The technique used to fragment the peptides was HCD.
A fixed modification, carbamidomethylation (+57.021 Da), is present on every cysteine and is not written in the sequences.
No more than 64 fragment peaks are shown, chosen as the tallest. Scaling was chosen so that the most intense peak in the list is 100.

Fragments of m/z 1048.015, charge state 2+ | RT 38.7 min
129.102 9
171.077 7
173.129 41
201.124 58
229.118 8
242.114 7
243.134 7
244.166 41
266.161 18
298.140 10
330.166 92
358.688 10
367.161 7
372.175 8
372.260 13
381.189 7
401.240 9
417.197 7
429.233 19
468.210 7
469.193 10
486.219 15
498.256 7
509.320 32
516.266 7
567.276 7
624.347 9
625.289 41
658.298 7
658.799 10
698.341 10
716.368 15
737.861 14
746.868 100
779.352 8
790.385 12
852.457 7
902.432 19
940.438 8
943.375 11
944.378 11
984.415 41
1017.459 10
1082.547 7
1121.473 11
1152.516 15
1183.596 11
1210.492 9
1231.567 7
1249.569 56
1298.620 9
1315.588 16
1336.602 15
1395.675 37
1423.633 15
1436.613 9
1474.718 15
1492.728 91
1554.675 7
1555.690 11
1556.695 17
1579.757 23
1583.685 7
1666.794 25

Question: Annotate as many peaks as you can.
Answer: 244.166 [y2]; 372.260 [y3]; 509.320 [y4]; 624.347 [y5]; 852.457 [y7]; 1082.547 [y9]; 1183.596 [y10]; 1298.620 [y11]; 1395.675 [y12]; 698.341 [y12 2+]; 1492.728 [y13]; 746.868 [y13 2+]; 1579.757 [y14]; 790.385 [y14 2+]; 1666.794 [y15]; 201.124 [b2]; 330.166 [b3]; 429.233 [b4]; 516.266 [b5]; 129.102 [y1-H2O]; 1474.718 [y13-H2O]; 737.861 [y13-H2O 2+]; 498.256 [b5-H2O]; 173.129 [a2]; 401.240 [a4]; 229.118 [EV internal]; 243.134 [LE internal]; 266.161 [HK internal]; 381.189 [DHK internal]

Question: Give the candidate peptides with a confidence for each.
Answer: SLEVSSPPDTTEEVDHKPK (0.99)

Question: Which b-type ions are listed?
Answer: b2, b3, b4 and b5.